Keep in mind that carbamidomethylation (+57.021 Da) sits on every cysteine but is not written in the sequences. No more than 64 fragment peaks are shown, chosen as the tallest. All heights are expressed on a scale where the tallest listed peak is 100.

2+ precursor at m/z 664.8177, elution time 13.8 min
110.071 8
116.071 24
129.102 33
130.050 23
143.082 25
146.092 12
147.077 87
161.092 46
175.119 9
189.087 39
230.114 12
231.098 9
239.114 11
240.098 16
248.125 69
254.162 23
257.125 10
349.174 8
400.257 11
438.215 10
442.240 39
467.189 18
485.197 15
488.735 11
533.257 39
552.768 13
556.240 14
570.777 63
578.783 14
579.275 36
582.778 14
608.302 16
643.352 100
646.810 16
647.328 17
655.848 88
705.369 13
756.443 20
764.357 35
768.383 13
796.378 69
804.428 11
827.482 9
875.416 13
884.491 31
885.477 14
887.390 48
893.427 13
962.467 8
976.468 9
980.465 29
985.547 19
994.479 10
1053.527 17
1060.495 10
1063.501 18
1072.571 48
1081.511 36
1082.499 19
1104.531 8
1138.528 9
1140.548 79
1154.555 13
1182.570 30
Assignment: STPRPPCPSTTQ
Estimated confidence: 99%
Lower-ranked matches: n/a
Monoisotopic mass: 1327.6190 Da
Observed mass: 1327.621 Da
Order not fixed by the main ion series: S1-T2, P3-R4, P5-C7
Ions assigned: y(1)-NH3 at 130.050; y(1) at 147.077; a(2) at 161.092; b(2) at 189.087; y(2)-H2O at 230.114; y(2)-NH3 at 231.098; y(2) at 248.125; PR internal at 254.162; y(3) at 349.174; b(8)-H2O^2 at 438.215; b(4) at 442.240; y(5) at 533.257; y(10)^2 at 570.777; b(11)-H2O^2 at 582.778; PRPPC internal at 608.302; a(7) at 768.383; b(7) at 796.378; b(8)-H2O at 875.416; y(8) at 887.390; b(8) at 893.427; b(9) at 980.465; b(10)-H2O at 1063.501; b(10) at 1081.511; y(10) at 1140.548
Another precursor seems to contribute: QQSTGAIPATQAR (2+, m/z 664.85): y(1) at 175.119; b(2) at 257.125; y(6) at 643.352; y(9) at 884.491; y(10) at 985.547; y(11) at 1072.571

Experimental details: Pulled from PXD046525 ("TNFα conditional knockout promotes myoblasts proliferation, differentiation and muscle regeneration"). Species: Mus musculus. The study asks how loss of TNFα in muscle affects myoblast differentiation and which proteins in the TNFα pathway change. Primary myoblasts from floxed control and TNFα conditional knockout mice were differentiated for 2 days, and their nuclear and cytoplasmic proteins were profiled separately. Sample conditions: material: primary myoblasts; genotype: floxed control (Tnf flox); time: 2 days differentiation; extract: cytoplasmic protein fraction. enzyme=trypsin. The measurements used Orbitrap Exploris 480 as the mass spectrometer and HCD for fragmentation.